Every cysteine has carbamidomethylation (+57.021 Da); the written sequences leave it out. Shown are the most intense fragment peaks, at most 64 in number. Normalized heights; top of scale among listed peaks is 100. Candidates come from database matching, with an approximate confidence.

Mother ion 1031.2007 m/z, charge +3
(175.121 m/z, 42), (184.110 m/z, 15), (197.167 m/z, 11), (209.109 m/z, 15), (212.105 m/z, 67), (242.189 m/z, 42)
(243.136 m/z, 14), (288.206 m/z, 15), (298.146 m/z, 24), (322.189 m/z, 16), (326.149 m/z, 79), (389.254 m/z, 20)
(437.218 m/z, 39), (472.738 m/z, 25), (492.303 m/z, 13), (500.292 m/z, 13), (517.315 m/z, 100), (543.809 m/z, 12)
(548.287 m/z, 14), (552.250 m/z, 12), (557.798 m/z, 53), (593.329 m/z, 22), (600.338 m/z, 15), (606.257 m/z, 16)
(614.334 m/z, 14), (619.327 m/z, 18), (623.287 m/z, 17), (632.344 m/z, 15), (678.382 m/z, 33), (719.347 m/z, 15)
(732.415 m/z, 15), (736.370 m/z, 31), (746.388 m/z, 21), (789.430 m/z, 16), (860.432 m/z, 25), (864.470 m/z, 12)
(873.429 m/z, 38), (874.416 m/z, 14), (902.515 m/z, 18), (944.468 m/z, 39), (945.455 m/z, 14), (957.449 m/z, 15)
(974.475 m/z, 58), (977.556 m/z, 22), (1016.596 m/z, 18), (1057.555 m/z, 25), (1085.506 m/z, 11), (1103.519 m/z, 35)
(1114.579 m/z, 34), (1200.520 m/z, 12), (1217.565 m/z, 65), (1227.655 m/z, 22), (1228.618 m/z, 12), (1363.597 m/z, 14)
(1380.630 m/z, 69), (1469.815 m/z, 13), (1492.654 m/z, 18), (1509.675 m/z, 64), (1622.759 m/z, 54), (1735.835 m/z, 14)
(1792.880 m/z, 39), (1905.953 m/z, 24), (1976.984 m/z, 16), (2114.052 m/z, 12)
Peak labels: y1 (175.121) | int(PN-28) (184.110) | int(HA) (209.109) | int(PN) (212.105) | b2 (242.189) | int(IE) (243.136) | y2 (288.206) | int(PEA) (298.146) | int(ALH) (322.189) | int(PNN) (326.149) | y3 (389.254) | y4-17 (500.292) | y4 (517.315) | int(PEALH) (548.287) | int(PNNPE) (552.250) | b11^2+ (593.329) | y5-18 (614.334) | int(PEALHA) (619.327) | int(PNNPEA) (623.287) | y5 (632.344) | b13^2+ (678.382) | y6 (746.388) | y7 (860.432) | b8 (864.470) | y16-18^2+ (944.468) | y8-17 (957.449) | y8 (974.475) | b9 (977.556) | y9-18 (1085.506) | y9 (1103.519) | y10 (1217.565) | y11-17 (1363.597) | y11 (1380.630) | y12-17 (1492.654) | y12 (1509.675) | y13 (1622.759) | y14 (1735.835) | y15 (1792.880) | y16 (1905.953) | y17 (1976.984) | y18 (2114.052)
ID: LKPNNPEALHALGIIEYNENNNDQTLR with an M+1 precursor
Probability correct: 90%
Modified residues: none
Formula: C133H212N40O45
Monoisotopic mass: 3089.5530 Da
Residues whose order the peaks leave open: L1-K2, P3-A8

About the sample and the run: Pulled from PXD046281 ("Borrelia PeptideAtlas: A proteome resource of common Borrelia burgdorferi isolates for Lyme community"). Species: Borreliella burgdorferi. Sample details: strain: B31; time: stationary phase; method: Q Exactive.